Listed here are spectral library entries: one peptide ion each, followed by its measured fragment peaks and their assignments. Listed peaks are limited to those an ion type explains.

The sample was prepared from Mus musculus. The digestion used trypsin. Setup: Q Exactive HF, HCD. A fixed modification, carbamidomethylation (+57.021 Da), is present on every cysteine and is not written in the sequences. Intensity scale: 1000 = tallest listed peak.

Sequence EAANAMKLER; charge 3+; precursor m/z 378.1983
158.093:371 y(1)-NH3,
175.119:1000 y(1),
183.077:131 b(2)-H2O,
257.124:132 int. AAN,
304.162:263 y(2),
417.246:801 y(3),
545.342:769 y(4),
676.382:395 y(5),
747.420:197 y(6)
Estimated confidence: confident, 99%

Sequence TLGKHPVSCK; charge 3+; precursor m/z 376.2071
110.072:593 imm. H,
129.103:1000 y(1)-H2O,
130.087:198 y(1)-NH3,
147.113:211 y(1),
186.124:199 int. GK,
187.144:892 a(2),
197.129:78 b(2)-H2O,
235.120:88 int. HP,
248.071:98 int. SC,
295.652:64 y(5)²⁺,
307.143:139 y(2),
323.182:61 int. GKH,
394.176:388 y(3),
493.244:128 y(4),
590.298:700 y(5),
709.345:58 y(6)-H2O
Estimated confidence: confident, 99%